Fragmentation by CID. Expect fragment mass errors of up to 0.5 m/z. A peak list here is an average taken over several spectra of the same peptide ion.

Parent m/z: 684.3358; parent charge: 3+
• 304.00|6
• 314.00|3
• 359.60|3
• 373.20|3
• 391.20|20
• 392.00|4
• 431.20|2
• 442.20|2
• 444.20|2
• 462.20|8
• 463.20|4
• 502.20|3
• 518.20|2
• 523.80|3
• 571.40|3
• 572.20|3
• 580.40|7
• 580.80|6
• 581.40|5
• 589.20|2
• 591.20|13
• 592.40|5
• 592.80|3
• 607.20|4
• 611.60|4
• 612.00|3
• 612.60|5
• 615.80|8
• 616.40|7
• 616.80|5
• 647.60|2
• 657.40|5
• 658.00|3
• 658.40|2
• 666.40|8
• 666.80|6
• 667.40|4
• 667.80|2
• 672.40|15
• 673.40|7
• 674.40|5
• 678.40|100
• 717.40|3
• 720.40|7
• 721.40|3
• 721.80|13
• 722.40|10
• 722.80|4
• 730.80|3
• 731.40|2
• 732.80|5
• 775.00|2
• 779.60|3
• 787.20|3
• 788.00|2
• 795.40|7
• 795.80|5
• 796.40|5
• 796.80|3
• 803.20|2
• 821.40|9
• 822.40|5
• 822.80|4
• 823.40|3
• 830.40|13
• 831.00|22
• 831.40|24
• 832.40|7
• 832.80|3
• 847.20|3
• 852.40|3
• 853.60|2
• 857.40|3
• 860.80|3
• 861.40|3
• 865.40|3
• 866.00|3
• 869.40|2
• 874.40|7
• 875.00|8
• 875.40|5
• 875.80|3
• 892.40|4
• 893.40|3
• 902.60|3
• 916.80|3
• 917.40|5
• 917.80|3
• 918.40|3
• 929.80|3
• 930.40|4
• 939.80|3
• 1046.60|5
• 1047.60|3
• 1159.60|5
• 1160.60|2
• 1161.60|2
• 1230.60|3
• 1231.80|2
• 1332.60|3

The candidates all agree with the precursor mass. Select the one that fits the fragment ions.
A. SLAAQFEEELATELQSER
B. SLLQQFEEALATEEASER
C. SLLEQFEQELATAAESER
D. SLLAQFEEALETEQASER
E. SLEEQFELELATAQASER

Answer: B

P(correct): 0.98
Matched peaks: 391.20 y3 | 442.20 b4 | 462.20 y4 | 591.20 y5 | 615.80 b11 2+ | 666.40 b12 2+ | 678.40 precursor-H2O 3+ | 717.40 b6 | 720.40 y6 | 721.40 y6 M+1 | 721.80 b13-H2O 2+ | 821.40 y7 | 822.40 y7 M+1 | 831.40 b15 2+ | 892.40 y8 | 893.40 y8 M+1 | 1046.60 b9 | 1047.60 b9 M+1 | 1159.60 b10 | 1160.60 b10 M+1 | 1230.60 b11